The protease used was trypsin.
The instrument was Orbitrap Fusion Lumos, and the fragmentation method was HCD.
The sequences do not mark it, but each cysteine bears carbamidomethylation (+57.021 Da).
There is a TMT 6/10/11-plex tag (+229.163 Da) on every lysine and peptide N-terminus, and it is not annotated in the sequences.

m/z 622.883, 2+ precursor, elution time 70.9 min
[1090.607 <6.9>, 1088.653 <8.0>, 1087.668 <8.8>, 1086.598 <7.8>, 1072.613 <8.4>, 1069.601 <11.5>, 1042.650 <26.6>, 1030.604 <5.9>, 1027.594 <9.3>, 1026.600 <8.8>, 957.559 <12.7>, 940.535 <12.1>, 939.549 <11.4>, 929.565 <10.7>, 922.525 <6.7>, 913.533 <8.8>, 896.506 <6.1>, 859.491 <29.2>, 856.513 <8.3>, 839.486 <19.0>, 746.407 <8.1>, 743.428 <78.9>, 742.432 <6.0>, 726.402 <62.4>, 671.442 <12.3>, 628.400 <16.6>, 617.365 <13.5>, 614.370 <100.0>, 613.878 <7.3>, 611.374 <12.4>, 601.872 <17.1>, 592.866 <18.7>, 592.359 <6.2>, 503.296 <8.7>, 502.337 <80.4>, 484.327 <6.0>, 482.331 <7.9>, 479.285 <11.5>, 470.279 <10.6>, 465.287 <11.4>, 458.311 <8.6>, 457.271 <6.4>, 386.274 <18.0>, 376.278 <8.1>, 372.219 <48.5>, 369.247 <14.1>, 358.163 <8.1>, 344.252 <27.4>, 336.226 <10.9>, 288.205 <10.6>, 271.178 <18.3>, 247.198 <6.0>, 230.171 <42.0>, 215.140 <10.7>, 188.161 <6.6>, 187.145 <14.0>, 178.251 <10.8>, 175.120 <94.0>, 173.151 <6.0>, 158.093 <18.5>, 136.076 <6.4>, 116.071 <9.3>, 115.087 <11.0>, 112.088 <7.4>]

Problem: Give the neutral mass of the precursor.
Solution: 1243.751 Da = 2 × (m/z − 1.00728).

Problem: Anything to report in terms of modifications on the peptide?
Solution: No.

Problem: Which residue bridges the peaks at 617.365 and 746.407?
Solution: Here the gap is 129.042, a match for glutamate (E) with its residue mass of 129.043.

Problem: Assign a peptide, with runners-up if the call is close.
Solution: RIEDLTLR [0.99]

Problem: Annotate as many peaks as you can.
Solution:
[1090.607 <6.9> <unknown>, 1088.653 <8.0> <unknown>, 1087.668 <8.8> <unknown>, 1086.598 <7.8> <unknown>, 1072.613 <8.4> <unknown>, 1069.601 <11.5> <unknown>, 1042.650 <26.6> <unknown>, 1030.604 <5.9> <unknown>, 1027.594 <9.3> <unknown>, 1026.600 <8.8> <unknown>, 957.559 <12.7> <b6>, 940.535 <12.1> <b6-17>, 939.549 <11.4> <b6-18>, 929.565 <10.7> <a6>, 922.525 <6.7> <unknown>, 913.533 <8.8> <unknown>, 896.506 <6.1> <unknown>, 859.491 <29.2> <y7>, 856.513 <8.3> <b5>, 839.486 <19.0> <b5-17>, 746.407 <8.1> <y6>, 743.428 <78.9> <b4>, 742.432 <6.0> <unknown>, 726.402 <62.4> <b4-17>, 671.442 <12.3> <unknown>, 628.400 <16.6> <b3>, 617.365 <13.5> <y5>, 614.370 <100.0> <prec-17^2>, 613.878 <7.3> <prec-18^2>, 611.374 <12.4> <b3-17>, 601.872 <17.1> <unknown>, 592.866 <18.7> <unknown>, 592.359 <6.2> <unknown>, 503.296 <8.7> <unknown>, 502.337 <80.4> <y4>, 484.327 <6.0> <y4-18>, 482.331 <7.9> <b2-17>, 479.285 <11.5> <b6^2>, 470.279 <10.6> <b6-18^2>, 465.287 <11.4> <unknown>, 458.311 <8.6> <unknown>, 457.271 <6.4> <unknown>, 386.274 <18.0> <b1>, 376.278 <8.1> <unknown>, 372.219 <48.5> <b4^2>, 369.247 <14.1> <unknown>, 358.163 <8.1> <internal IED>, 344.252 <27.4> <unknown>, 336.226 <10.9> <unknown>, 288.205 <10.6> <y2>, 271.178 <18.3> <y2-17>, 247.198 <6.0> <unknown>, 230.171 <42.0> <tag ion>, 215.140 <10.7> <internal LT>, 188.161 <6.6> <unknown>, 187.145 <14.0> <internal LT-28>, 178.251 <10.8> <unknown>, 175.120 <94.0> <y1>, 173.151 <6.0> <unknown>, 158.093 <18.5> <y1-17>, 136.076 <6.4> <unknown>, 116.071 <9.3> <unknown>, 115.087 <11.0> <unknown>, 112.088 <7.4> <Imm-R-17>]